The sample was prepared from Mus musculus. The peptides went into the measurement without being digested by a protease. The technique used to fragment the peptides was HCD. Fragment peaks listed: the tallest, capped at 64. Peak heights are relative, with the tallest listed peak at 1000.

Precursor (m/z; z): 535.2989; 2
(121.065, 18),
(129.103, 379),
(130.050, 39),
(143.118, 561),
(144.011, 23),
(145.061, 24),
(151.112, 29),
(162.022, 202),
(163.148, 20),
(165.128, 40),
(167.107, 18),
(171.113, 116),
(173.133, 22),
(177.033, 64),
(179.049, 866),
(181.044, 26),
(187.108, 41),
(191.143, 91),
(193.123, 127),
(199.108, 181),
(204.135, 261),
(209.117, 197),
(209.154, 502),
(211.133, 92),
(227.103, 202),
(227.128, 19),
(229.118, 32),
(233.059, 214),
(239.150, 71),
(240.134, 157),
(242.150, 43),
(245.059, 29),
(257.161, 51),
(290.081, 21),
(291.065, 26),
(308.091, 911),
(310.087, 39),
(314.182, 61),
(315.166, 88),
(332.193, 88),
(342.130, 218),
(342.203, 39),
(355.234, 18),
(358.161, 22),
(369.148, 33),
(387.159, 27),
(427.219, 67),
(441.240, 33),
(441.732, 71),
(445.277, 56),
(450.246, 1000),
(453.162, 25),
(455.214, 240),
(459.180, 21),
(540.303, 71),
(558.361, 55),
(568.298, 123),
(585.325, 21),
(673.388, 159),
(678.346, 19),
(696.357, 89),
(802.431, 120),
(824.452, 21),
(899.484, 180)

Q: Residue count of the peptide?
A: 10 amino acid residues.

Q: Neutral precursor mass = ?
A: (m/z − 1.00728) × 2 = 1068.583 Da.

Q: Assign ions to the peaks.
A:
204.135 → y2 +KG
332.193 → y3 +Q
445.277 → y4 +I
558.361 → y5 +L
673.388 → y6 +D
802.431 → y7 +E
899.484 → y8 +P
450.246 → y8(2+)
171.113 → b2 +GL
187.108 → y2-NH3
314.182 → y3-H2O
315.166 → y3-NH3
441.240 → y8-H2O(2+)
441.732 → y8-NH3(2+)
143.118 → a2
342.130 → int(PED)
342.203 → int(DLI)
355.234 → int(LIQ)
358.161 → int(EDL)
455.214 → int(LPED)
568.298 → int(PEDLI)
696.357 → int(PEDLIQ)

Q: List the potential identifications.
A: GLPEDLIQKG
Confidence in the match: 0.99

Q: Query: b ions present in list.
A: b2.

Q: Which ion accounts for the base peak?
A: m/z 450.246 corresponds to y8(2+), i.e. the last 8 residues (PEDLIQKG), charge 2+.